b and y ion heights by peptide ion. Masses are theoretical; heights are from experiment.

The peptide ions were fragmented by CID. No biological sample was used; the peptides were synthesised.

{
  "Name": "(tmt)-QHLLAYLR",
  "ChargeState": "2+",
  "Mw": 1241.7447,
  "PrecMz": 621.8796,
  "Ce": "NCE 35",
  "peak_list": [[175.119,3,"y1"],[288.203,3,"y2"],[358.229,74,"b1"],[361.232,37,"b4++"],[396.750,94,"b5++"],[443.269,13,"y7++"],[451.266,12,"y3"],[478.282,32,"b6++"],[495.288,36,"b2"],[522.303,22,"y4"],[534.824,11,"b7++"],[608.372,31,"b3"],[635.388,35,"y5"],[721.456,38,"b4"],[748.472,33,"y6"],[792.493,45,"b5"],[885.531,100,"y7"],[955.556,39,"b6"],[1068.640,39,"b7"]]
}

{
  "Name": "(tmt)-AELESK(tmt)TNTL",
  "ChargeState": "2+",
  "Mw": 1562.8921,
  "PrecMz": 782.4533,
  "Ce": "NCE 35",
  "peak_list": [[301.207,21,"b1"],[403.253,2,"y5++"],[430.250,66,"b2"],[543.334,28,"b3"],[558.837,58,"b6++"],[567.832,3,"y8++"],[609.361,35,"b7++"],[666.382,100,"b8++"],[672.377,74,"b4"],[716.906,91,"b9++"],[759.409,34,"b5"],[805.498,16,"y5"],[892.530,75,"y6"],[1021.573,42,"y7"],[1116.667,8,"b6"],[1134.657,52,"y8"],[1217.714,2,"b7"],[1263.699,29,"y9"],[1331.757,1,"b8"]]
}

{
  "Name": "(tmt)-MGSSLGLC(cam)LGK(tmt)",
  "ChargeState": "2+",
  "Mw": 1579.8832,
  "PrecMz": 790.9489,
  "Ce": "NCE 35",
  "peak_list": [[361.211,20,"b1"],[376.276,41,"y1"],[418.232,10,"b2"],[433.297,44,"y2"],[505.264,28,"b3"],[546.381,39,"y3"],[592.296,36,"b4"],[610.847,1,"y10++"],[705.380,47,"b5"],[706.412,71,"y4"],[762.402,59,"b6"],[819.496,18,"y5"],[875.486,51,"b7"],[876.517,100,"y6"],[989.602,28,"y7"],[1035.516,42,"b8"],[1076.634,39,"y8"],[1148.600,25,"b9"],[1163.666,17,"y9"],[1205.622,32,"b10"],[1220.687,59,"y10"]]
}

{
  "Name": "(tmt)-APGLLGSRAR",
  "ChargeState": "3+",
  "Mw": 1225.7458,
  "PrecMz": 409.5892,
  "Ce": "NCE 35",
  "peak_list": [[175.119,20,"y1"],[245.148,5,"y4++"],[246.156,9,"y2"],[273.659,12,"y5++"],[301.207,17,"b1"],[330.201,21,"y6++"],[386.743,10,"y7++"],[398.260,23,"b2"],[402.257,7,"y3"],[415.254,4,"y8++"],[455.282,58,"b3"],[463.780,85,"y9++"],[489.289,14,"y4"],[491.306,92,"b8++"],[526.824,32,"b9++"],[546.311,25,"y5"],[568.366,100,"b4"],[659.395,4,"y6"],[681.450,7,"b5"],[738.471,1,"b6"]]
}

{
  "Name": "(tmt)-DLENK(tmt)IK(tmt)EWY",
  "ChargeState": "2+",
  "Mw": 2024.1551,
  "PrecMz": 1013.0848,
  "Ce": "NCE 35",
  "peak_list": [[345.197,8,"b1"],[458.281,4,"b2"],[529.816,3,"b5++"],[586.358,3,"b6++"],[587.324,9,"b3"],[662.905,5,"y6++"],[701.367,5,"b4"],[719.927,15,"y7++"],[764.987,33,"b7++"],[784.448,3,"y8++"],[829.508,56,"b8++"],[840.990,100,"y9++"],[854.461,19,"y4"],[922.548,75,"b9++"],[967.545,13,"y5"],[1058.625,12,"b5"],[1171.709,12,"b6"],[1324.803,5,"y6"],[1438.846,7,"y7"],[1567.888,2,"y8"],[1680.973,5,"y9"]]
}